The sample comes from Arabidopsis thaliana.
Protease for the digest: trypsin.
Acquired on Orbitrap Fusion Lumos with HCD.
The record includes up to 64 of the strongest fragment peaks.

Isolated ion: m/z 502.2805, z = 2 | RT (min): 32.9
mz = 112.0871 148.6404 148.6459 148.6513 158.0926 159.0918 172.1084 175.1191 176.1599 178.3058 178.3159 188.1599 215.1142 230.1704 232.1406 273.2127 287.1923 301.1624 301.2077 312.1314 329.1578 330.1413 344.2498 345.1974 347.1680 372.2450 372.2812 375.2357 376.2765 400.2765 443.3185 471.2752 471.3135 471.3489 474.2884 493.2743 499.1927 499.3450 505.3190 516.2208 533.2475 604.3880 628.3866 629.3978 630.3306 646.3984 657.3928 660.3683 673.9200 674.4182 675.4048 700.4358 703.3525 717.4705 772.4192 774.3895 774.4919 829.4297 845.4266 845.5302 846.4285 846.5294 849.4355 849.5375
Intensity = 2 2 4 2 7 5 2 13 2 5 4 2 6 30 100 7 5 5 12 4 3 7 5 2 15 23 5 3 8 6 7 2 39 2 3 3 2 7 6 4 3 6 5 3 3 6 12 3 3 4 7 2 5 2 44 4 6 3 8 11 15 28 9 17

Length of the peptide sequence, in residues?
The peptide has 7 residues.

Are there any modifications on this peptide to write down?
Yes: a TMT 6/10/11-plex tag on the N-terminus and deamidation on N5.

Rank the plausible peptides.
[TMT6plex]-AAVWN[Deamidated]GR
P(correct): 99%

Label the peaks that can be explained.
| m/z | ion |
|---|---|
| 112.0871 | immonium R-NH3 |
| 158.0926 | y1-NH3 |
| 159.0918 | immonium W |
| 175.1191 | y1 |
| 215.1142 | y2-NH3 |
| 230.1704 | tag ion |
| 232.1406 | y2 |
| 273.2127 | a1 |
| 301.2077 | b1 |
| 329.1578 | y3-H2O |
| 330.1413 | y3-NH3 |
| 344.2498 | a2 |
| 347.1680 | y3 |
| 372.2450 | b2 |
| 443.3185 | a3 |
| 471.3135 | b3 |
| 493.2743 | precursor-H2O^2 |
| 516.2208 | y4-NH3 |
| 533.2475 | y4 |
| 629.3978 | a4 |
| 657.3928 | b4 |
| 703.3525 | y6 |
| 772.4192 | b5 |

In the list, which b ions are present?
b1, b2, b3, b4 and b5.